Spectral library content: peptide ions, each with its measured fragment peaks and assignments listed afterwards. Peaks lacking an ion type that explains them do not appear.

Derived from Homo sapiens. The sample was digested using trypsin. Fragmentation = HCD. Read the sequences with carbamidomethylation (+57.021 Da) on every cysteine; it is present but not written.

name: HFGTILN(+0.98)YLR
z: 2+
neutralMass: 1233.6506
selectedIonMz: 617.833
#peak_mz,relative abundance,ion
110.072,78,imm(H)
120.081,7,imm(F)
136.076,5,imm(Y)
175.119,16,y1
257.140,66,a2
271.176,4,y2-NH3
285.135,75,b2
288.203,3,y2
324.146,15,b3-H2O
342.155,3,b3
425.194,6,b4-H2O
443.201,5,b4
451.267,90,y3
538.279,4,b5-H2O
548.285,3,y4-H2O
549.266,4,y4-NH3
556.287,5,b5
566.294,29,y4
608.829,18,parent-H2O^2+
669.372,5,b6
679.379,16,y5
784.400,11,b7
792.464,9,y6
893.513,9,y7
932.519,5,y8-H2O
950.532,100,y8
1079.588,3,y9-H2O
1097.600,61,y9
Estimated probability: 99%

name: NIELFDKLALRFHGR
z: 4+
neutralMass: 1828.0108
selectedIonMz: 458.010
#peak_mz,relative abundance,ion
120.081,67,imm(F)
200.140,74,a2
211.109,9,b2-NH3
215.139,37,internal IE-CO
243.133,14,internal IE
323.864,9,y8^3+
393.231,16,y6^2+
428.749,80,y7^2+
453.927,34,y11^3+
485.291,82,y8^2+
491.622,45,y12^3+
534.636,31,y13^3+
549.339,56,y9^2+
606.852,74,y10^2+
680.387,100,y11^2+
736.928,19,y12^2+
737.429,21,y12^2+ isotope
Estimated probability: 99%